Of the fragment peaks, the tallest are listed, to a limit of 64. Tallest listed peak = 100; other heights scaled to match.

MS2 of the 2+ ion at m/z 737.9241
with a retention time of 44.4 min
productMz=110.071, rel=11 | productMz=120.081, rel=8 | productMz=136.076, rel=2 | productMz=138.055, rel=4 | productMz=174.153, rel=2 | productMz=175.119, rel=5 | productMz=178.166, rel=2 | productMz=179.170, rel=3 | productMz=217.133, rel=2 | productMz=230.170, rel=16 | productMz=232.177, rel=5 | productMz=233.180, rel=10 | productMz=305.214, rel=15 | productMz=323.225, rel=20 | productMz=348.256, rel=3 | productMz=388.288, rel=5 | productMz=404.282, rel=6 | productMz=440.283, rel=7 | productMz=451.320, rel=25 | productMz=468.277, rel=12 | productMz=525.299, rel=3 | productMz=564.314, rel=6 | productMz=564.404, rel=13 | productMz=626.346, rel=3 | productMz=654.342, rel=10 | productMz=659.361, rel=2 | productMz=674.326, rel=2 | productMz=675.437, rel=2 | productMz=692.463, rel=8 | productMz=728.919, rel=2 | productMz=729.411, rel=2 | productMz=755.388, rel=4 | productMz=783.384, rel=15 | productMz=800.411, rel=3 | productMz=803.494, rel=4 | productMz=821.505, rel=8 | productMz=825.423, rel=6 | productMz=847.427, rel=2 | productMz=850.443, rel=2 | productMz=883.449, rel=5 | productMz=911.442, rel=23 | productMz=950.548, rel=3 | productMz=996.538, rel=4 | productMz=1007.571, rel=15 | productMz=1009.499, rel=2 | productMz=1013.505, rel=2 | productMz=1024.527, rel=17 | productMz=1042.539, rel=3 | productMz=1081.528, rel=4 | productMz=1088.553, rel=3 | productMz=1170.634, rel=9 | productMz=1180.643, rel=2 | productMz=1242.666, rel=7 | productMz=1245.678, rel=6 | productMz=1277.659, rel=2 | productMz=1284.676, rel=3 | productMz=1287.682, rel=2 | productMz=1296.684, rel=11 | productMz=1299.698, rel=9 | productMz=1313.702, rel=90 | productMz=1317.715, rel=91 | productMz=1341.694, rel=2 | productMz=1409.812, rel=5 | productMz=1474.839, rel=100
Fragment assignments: y1 = 451.320, y2 = 564.404, y3 = 692.463, y4 = 821.505, y5 = 950.548, y6 = 1007.571, b1 = 468.277, b2 = 525.299, b3 = 654.342, b4 = 783.384, b5 = 911.442, b6 = 1024.527, y3-NH3 = 675.437, y4-H2O = 803.494, a1 = 440.283, a3 = 626.346, a4 = 755.388, a5 = 883.449, a6 = 996.538, precursor-H2O^2 = 728.919, precursor-NH3^2 = 729.411, precursor = 1474.839, Y immonium = 136.076, tag ion = 305.214
Best match: [TMTpro]-YGEEQLK[TMTpro] (99%)
Precursor error: +0.8 ppm | Explained intensity: 44% | Bonds covered: 6 of 6 | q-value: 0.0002 | Source protein: FCH and mu domain containing endocytic adaptor 1 (Fcho1, D3ZIM5) | Taxon: Rattus norvegicus | Order not shown by the fragments: none

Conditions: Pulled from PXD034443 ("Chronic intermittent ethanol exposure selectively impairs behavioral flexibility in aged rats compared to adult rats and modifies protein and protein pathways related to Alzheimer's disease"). Sample: Rattus norvegicus. Proteolysis was carried out with trypsin. Measurements were performed with Q Exactive HF as the instrument.